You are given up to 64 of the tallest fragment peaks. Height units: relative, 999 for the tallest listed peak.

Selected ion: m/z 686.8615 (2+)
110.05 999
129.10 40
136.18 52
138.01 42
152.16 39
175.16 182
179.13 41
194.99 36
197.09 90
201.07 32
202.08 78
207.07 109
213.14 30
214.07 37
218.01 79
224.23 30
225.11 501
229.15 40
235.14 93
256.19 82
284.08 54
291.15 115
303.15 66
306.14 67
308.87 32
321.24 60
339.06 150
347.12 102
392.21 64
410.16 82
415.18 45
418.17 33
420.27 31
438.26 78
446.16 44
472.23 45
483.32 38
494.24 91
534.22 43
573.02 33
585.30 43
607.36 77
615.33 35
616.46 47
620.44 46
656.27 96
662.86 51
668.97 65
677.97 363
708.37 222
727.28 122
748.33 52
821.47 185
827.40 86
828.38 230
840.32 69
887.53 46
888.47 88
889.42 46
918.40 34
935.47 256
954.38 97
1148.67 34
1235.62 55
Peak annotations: 175.16 = y_1 +R | 472.23 = y_3 +HC(+57.02) | 585.30 = y_4 +L | 656.27 = y_5 +A | 727.28 = y_6 +A | 840.32 = y_7 +L | 954.38 = y_8 +N | 534.22 = y_9^2 +L | 235.14 = b_2 +YA | 306.14 = b_3 +A | 207.07 = a_2 | 677.97 = prec-18^2 | 110.05 = imm H
Call: YAALNLAALHC(+57.02)R
Assignment confidence: 0.99
PTMs: carbamidomethylation on C11
Chemical formula: C60H97N19O16S
Theoretical neutral mass: 1371.7081 Da
Matched intensity: 37%
Bond coverage: 9 of 11
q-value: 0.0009
Order taken from the database: Y1-A2, H10-C11

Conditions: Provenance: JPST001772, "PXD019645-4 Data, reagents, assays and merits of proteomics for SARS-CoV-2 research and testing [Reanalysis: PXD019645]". Cell lysates digested, fractionated, analysed by LC-MS/MS on an Orbitrap Fusion Lumos. The proteins underwent trypsin digestion. Measured on Orbitrap Fusion Lumos. Expect fragment mass errors of up to 0.5 m/z.